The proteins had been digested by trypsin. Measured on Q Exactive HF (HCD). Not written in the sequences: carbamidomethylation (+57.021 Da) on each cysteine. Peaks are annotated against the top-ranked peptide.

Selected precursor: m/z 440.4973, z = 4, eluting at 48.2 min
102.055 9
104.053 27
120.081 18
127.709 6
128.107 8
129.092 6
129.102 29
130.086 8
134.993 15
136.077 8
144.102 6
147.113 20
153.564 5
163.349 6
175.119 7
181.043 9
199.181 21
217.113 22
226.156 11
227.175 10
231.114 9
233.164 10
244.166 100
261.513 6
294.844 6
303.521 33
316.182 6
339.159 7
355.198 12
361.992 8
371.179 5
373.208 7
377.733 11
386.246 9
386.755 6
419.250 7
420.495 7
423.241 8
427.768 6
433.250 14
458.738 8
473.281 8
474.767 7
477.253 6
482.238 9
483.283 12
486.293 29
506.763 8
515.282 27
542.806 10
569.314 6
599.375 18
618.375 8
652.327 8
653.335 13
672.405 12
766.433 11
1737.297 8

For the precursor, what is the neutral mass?
Computed: 1757.960 Da. Method: (m/z − 1.00728) × 4.

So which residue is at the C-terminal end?
Lysine, K.

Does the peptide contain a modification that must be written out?
Yes, oxidation on M8.

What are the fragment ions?
mz,ion
147.113,y1 +K
244.166,y2 +P
373.208,y3 +E
486.293,y4 +L
599.375,y5 +L
377.733,b6²⁺
294.844,b7³⁺ +Q
515.282,b8²⁺ +M(+15.99)
129.102,y1-H2O
130.086,y1-NH3
226.156,y2-H2O
355.198,y3-H2O
433.250,b7-NH3²⁺
506.763,b8-NH3²⁺
102.055,immonium E
104.053,immonium M

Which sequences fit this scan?
KRNEILQM(+15.99)MLLEPK
Confidence in the match: fairly high

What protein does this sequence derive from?
Fe-S cluster assembly ATP-binding protein (DFP98_102299, A0A3D9KPG5, Cohnella phaseoli), residues 153 to 166; number of other genes with the same peptide: 1.

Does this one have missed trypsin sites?
2 altogether: after K1 and R2.

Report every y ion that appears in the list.
y1, y2, y3, y4 and y5.